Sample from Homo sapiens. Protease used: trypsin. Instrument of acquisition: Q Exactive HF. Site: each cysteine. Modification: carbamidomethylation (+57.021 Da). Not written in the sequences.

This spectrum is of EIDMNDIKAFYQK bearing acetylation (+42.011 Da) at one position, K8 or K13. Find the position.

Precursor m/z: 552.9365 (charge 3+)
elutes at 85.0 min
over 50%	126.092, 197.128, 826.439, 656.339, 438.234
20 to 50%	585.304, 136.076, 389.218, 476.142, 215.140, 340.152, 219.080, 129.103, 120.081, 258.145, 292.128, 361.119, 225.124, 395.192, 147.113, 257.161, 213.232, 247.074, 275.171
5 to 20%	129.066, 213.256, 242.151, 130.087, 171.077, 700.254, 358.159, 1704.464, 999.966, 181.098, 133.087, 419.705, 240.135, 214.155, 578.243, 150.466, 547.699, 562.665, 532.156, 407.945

Site = K8; peptide = EIDMNDIK(ac)AFYQK. ion(s): y3+ at 438.234, y4+ at 585.304 and y5+ at 656.339 | fits: K8 | does not fit: K13.

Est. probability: 99%
Peak annotations: 120.081 [imm F] | 126.092 [imm K(ac)-NH3] | 129.103 [y1-H2O+] | 130.087 [y1-NH3+] | 136.076 [imm Y] | 147.113 [y1+] | 214.155 [int K(ac)A-CO] | 215.140 [a2+] | 219.080 [int DM-CO] | 225.124 [b2-H2O+] | 242.151 [int K(ac)A] | 247.074 [int DM] | 257.161 [y2-H2O+] | 258.145 [y2-NH3+] | 275.171 [y2+] | 292.128 [int YQ] | 340.152 [b3-H2O+] | 358.159 [b3+] | 361.119 [int DMN] | 389.218 [int K(ac)AF] | 438.234 [y3+] | 476.142 [int DMND] | 585.304 [y4+] | 656.339 [y5+] | 700.254 [b6-H2O+] | 826.439 [y6+]